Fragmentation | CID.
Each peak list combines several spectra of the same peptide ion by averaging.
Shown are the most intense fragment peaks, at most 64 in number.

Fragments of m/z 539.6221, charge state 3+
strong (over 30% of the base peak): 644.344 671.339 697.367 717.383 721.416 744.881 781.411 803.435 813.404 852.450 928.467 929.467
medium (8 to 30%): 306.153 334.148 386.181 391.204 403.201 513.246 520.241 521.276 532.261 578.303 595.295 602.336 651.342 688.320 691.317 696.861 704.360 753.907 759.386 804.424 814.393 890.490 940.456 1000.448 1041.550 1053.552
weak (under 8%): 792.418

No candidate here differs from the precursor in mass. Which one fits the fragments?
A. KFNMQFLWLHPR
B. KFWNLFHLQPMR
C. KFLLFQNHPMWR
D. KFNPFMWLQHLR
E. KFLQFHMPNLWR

B, sequence KFWNLFHLQPMR. Match counts for b and y ions: 2 for A, 11 for B, 2 for C, 3 for D and 2 for E.

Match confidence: 99%
Peak identities:
m/z 306.153: y2 +MR
m/z 403.201: y3 +P
m/z 644.344: y5 +LQ
m/z 781.411: y6 +H
m/z 391.204: y6 2+
m/z 928.467: y7 +F
m/z 1041.550: y8 +L
m/z 521.276: y8 2+
m/z 578.303: y9 2+ +N
m/z 671.339: y10 2+ +W
m/z 744.881: y11 2+ +F
m/z 386.181: y3-NH3
m/z 513.246: y4-H2O
m/z 929.467: y7 iso1